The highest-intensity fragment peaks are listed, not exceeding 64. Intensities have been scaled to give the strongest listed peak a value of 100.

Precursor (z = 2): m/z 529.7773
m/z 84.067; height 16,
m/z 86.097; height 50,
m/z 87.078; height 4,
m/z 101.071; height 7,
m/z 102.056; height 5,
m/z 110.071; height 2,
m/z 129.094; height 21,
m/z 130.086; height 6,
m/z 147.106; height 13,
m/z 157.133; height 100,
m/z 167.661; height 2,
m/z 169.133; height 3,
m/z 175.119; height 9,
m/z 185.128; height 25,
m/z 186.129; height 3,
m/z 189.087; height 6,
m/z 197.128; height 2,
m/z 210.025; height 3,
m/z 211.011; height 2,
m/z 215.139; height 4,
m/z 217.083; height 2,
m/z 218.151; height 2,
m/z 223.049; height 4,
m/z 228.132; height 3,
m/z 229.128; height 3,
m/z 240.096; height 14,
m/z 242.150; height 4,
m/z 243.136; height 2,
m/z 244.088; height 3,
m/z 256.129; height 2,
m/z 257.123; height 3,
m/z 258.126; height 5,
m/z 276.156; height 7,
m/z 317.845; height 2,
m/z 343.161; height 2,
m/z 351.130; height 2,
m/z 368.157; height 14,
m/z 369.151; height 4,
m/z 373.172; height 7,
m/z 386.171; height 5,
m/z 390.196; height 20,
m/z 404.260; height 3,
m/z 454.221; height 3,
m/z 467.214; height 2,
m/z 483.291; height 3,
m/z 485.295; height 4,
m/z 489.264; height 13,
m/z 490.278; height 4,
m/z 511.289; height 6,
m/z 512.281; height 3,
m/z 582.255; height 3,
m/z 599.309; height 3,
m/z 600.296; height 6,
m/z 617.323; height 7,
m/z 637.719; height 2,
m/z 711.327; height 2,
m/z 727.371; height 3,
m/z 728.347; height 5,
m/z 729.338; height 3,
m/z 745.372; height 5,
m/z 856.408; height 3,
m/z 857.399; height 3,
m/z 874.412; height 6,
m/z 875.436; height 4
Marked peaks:
y2 +EK	276.156
y3 +N	390.196
y4 +V	489.264
y5 +Q	617.323
y6 +Q	745.372
y7 +E	874.412
b2 +AI	185.128
y1-17	130.086
y3-17	373.172
y5-18	599.309
y5-17	600.296
y6-18	727.371
y6-17	728.347
y7-18	856.408
y7-17	857.399
a2	157.133
internal QV	228.132
internal QQ-28	229.128
internal QQ	257.123
internal VNE	343.161
immonium L/I	86.097
immonium Q	101.071
immonium E	102.056
b2 13C	186.129
Best candidate: AIEQQVNEK (99%)
Error: -0.3 ppm
Matched intensity: 60%
Bonds covered: 6 of 8
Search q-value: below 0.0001
Species: Streptococcus pneumoniae
Measured neutral mass: 1057.540 Da
Order not fixed by the main ion series: A1-I2, E8-K9

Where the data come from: The study's record names Streptococcus pneumoniae TIGR4 and Streptococcus pneumoniae D39. Recorded for this sample: strain: TIGR4; genotype: wild type; material: cell lysate; extract: size-exclusion fractions 4-5, >10 kDa, SDS-PAGE band. The proteins were cleaved with trypsin. Instrument = Q Exactive HF.